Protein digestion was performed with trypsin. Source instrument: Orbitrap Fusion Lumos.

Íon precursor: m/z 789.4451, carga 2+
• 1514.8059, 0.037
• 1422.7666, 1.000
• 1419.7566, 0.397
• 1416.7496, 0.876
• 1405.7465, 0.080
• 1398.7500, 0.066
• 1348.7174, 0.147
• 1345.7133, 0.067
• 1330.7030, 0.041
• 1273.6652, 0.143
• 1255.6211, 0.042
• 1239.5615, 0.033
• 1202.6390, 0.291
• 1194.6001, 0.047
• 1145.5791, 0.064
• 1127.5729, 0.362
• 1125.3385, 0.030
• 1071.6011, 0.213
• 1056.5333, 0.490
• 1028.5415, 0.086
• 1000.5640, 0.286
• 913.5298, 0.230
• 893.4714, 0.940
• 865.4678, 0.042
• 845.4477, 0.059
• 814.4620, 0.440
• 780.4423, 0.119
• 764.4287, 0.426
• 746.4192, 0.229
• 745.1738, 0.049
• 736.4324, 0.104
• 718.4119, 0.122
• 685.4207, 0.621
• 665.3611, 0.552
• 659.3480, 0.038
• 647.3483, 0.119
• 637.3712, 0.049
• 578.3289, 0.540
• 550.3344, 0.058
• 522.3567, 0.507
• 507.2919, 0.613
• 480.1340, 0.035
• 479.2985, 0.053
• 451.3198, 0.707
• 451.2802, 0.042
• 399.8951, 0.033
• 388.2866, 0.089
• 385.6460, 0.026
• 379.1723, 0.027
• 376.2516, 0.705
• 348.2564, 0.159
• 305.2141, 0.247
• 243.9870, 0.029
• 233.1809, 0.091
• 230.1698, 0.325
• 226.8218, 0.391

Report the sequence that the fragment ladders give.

Charge 2+ and m/z 789.4451 put the neutral mass of the precursor at 1576.876 Da.

For the y series, read from the C-terminus and start from water plus a proton (19.018):
y1 451.3198: +432.3020 = K(+304.21)
y2 522.3567: +71.0369 = A
y3 685.4207: +163.0640 = Y
y4 814.4620: +129.0413 = E
y5 913.5298: +99.0678 = V
y6 1000.5640: +87.0342 = S
y7 1071.6011: +71.0371 = A
y8 1202.6390: +131.0379 = M
End of the y ladder to MH+: 375.24 = A with the terminal +304.21

b ions read from the N-terminal end; the starting point is a proton (1.007):
b1 376.2516: +375.2443 = A with the terminal +304.21
b2 507.2919: +131.0403 = M
b3 578.3289: +71.0370 = A
b4 665.3611: +87.0322 = S
b5 764.4287: +99.0676 = V
b6 893.4714: +129.0427 = E
b7 1056.5333: +163.0619 = Y
b8 1127.5729: +71.0396 = A
The gap from the last b ion to the whole peptide (MH+, less water) is 432.30, which corresponds to K(+304.21)

[TMTpro]-AMASVEYAK[TMTpro] matches; calculated mass 1576.878 Da.

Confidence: very high, 99%
Fragment matches: b6 at 893.47, y1 at 451.32, b1 at 376.25, y3 at 685.42, b2 at 507.29, b4 at 665.36, b3 at 578.33, y2 at 522.36, b7 at 1056.53, y4 at 814.46, b5 at 764.43, b8 at 1127.57, y8 at 1202.64, y6 at 1000.56, whole tag at 305.21, y5 at 913.53, b5-H2O at 746.42, y7 at 1071.60, a1 at 348.26, b4-H2O at 647.35, parent-H2O++ at 780.44, a5 at 736.43, a7 at 1028.54, a3 at 550.33, a2 at 479.30